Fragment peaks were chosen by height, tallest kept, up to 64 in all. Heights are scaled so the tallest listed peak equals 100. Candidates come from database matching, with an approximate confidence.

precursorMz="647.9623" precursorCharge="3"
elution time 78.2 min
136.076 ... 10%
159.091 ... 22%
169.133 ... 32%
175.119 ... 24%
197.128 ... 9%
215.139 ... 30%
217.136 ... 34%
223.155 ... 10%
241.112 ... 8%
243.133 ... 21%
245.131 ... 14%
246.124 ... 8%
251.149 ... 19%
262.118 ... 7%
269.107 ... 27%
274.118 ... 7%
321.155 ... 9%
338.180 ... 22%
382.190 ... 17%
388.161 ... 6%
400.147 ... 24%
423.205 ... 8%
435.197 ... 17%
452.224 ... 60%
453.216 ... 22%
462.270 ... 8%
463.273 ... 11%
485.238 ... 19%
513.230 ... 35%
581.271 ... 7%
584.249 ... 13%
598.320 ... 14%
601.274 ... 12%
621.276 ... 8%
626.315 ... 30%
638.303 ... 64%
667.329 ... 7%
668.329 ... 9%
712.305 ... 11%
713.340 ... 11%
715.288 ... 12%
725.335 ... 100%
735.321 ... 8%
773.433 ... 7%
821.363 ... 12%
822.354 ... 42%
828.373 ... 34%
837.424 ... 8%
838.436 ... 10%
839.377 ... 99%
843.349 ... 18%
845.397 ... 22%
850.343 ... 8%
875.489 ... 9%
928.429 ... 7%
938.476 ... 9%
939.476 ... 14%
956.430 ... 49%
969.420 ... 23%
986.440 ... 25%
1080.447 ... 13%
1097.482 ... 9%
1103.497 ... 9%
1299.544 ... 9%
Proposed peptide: IMMHLSDQFNSWNYR - confident, 99%
Modified residues: none; Intensity explained: 73%; Source protein: YrdC-like domain-containing protein (SMU_1377c, Q8DTG7); Residues: 242-256; Precursor neutral mass: 1940.865 Da
Annotation:
mz,ion
725.335,y5
839.377,y6
638.303,y4
452.224,y3
956.430,b8
822.354,y6-NH3
513.230,b4
217.136,a2
828.373,b7
626.315,b5
269.107,int MH
986.440,y7
400.147,int MMH
175.119,y1
969.420,y7-NH3
338.180,y2
159.091,immonium W
251.149,int HL
485.238,a4
435.197,y3-NH3
382.190,int MHL
598.320,a5
245.131,b2
821.363,y6-H2O
713.340,b6
136.076,immonium Y
223.155,int HL-CO
1103.497,b9
321.155,y2-NH3
1299.544,y10-NH3
1097.482,y8-NH3
241.112,int MH-CO
621.276,y4-NH3
246.124,int SW-CO
262.118,int FN
274.118,int SW
388.161,int NSW

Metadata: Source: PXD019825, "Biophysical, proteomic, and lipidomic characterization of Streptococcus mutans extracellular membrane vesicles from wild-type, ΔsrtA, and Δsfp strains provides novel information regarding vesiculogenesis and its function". The specimen is from Streptococcus mutans serotype C. The sample: material: cytoplasmic membrane; medium: Terleckyj defined medium; genotype: srtA deletion. The digesting enzyme was trypsin. Recorded on Q Exactive HF.